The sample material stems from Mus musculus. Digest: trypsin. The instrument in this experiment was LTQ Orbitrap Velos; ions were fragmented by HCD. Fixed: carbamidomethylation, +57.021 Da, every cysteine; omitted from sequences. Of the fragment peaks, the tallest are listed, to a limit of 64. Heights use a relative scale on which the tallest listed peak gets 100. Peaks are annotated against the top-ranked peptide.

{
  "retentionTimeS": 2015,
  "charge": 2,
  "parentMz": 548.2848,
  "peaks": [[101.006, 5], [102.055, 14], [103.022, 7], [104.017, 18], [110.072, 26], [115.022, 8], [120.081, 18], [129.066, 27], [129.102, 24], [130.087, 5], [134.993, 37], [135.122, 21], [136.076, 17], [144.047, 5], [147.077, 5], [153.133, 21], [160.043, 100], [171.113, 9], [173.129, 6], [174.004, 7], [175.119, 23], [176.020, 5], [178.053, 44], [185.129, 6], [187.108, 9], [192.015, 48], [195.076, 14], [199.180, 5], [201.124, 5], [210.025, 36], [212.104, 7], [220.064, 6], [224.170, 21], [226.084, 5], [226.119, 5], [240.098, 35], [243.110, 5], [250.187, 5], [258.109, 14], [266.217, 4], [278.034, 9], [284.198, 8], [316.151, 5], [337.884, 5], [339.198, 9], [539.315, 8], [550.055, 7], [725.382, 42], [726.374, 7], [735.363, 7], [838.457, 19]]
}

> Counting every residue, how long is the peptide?
Length: 10 residues.

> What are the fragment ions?
153.133 y_1 +K[Label:13C(6)]
224.170 y_2 +A
339.198 y_3 +D
539.315 y_5 +SI
725.382 y_7 +GE
838.457 y_8 +L
258.109 b_2 +EQ
135.122 y_1-H2O
240.098 b_2-H2O
102.055 a_1
316.151 int(SID)

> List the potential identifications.
EQLGESIDAK[Label:13C(6)], very strong

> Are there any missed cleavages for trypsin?
No.